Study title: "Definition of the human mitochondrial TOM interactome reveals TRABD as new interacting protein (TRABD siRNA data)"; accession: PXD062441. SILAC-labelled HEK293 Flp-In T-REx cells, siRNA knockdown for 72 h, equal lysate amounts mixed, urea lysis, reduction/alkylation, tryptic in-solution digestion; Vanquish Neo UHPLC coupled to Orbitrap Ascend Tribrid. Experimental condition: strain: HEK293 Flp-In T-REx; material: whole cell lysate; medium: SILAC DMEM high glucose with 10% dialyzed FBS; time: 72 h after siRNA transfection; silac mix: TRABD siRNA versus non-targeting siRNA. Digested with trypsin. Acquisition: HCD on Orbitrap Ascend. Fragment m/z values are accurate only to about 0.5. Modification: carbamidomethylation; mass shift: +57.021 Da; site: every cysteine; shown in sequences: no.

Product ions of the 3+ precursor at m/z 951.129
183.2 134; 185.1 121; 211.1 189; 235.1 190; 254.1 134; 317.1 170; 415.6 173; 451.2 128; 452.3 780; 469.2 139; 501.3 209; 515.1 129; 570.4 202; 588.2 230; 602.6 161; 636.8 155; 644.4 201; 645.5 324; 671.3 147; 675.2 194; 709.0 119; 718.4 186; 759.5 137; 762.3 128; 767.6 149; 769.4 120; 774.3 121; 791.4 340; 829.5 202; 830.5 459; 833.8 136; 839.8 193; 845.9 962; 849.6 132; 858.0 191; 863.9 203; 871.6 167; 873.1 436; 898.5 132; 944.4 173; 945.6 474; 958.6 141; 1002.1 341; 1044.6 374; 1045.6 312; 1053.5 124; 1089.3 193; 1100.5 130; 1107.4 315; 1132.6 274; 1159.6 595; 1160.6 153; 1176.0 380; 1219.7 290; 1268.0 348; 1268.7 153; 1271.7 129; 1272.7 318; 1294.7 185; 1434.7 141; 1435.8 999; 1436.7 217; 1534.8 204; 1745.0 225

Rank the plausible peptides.
GSGDPSSSSSSGNPLVYLDVDANGK(+8.01)PLGR(+10.01) - 99%

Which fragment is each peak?
y_1 at 185.1; b_4 at 317.1; y_4 at 452.3; b_6 at 501.3; y_5-H2O at 570.4; b_7 at 588.2; y_12^2 at 636.8; y_6 at 645.5; b_8 at 675.2; b_16^2 at 709.0; y_13^2 at 718.4; y_7 at 759.5; b_9 at 762.3; y_8 at 830.5; y_25^3 at 845.9; y_16^2 at 873.1; y_9 at 945.6; y_18^2 at 958.6; y_19^2 at 1002.1; y_10 at 1044.6; y_21^2 or b_13-H2O at 1089.3; b_13 at 1107.4; y_22^2 or b_24^2 at 1132.6; y_11 at 1159.6; y_11 isotope at 1160.6; y_23^2 at 1176.0; y_24^2 at 1219.7; y_25^2 at 1268.0; y_12 at 1272.7; y_13 at 1435.8; y_13 isotope at 1436.7; y_14 at 1534.8; y_16 at 1745.0

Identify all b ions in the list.
b4, b6, b7, b8, b9, b13 and b16.

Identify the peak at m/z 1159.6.
That peak, m/z 1159.6, is y_11: the last 11 residues (DVDANGKPLGR), charge 1+.

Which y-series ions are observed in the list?
y1, y4, y6, y7, y8, y9, y10, y11, y12, y13, y14, y16, y18, y19, y23, y24 and y25.

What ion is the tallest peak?
The annotation at m/z 1435.8 is y_13, which stands for the last 13 residues (YLDVDANGKPLGR), charge 1+.